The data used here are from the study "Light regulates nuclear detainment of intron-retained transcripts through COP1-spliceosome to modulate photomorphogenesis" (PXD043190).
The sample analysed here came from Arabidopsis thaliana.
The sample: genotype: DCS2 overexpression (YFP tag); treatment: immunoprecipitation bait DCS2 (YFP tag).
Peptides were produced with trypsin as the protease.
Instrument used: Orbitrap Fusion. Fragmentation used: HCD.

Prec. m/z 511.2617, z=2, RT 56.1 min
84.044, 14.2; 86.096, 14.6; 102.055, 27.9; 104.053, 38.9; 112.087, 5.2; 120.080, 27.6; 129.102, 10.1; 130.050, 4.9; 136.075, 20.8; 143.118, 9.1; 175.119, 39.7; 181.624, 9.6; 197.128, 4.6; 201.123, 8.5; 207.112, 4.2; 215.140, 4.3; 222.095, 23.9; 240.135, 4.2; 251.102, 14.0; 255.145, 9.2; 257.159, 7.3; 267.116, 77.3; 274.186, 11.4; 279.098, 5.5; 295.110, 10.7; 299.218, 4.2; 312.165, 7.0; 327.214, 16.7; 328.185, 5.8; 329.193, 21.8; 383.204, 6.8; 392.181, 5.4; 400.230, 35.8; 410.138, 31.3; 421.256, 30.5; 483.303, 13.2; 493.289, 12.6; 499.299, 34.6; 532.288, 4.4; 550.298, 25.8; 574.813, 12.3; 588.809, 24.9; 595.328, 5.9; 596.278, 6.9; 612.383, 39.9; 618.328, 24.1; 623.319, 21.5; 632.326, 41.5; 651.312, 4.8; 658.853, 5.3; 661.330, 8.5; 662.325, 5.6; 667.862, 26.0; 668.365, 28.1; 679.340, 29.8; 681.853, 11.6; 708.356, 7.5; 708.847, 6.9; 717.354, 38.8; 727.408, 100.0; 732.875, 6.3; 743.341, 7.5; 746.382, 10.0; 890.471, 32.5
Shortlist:
  MYDLVAGPR (prob. 99%)
PTMs: none | Matched intensity: 48% | Protein: Glycerol-3-phosphate dehydrogenase SDP6, mitochondrial (SDP6, Q9SS48) | Protein positions: 183-191 | Taxon: Arabidopsis thaliana | Residues the ladder does not order: G7-P8
Matched peaks: 727.408 is y7; 267.116 is a2; 612.383 is y6; 175.119 is y1; 104.053 is Imm-M; 400.230 is y4; 499.299 is y5; 890.471 is y8; 410.138 is b3; 329.193 is y3; 136.075 is Imm-Y; 86.096 is Imm-L/I; 251.102 is int(YD-CO); 295.110 is b2; 255.145 is y2-NH3; 312.165 is y3-NH3; 383.204 is y4-NH3; 328.185 is int(DLV); 279.098 is int(YD); 392.181 is int(YDL); 112.087 is Imm-R-NH3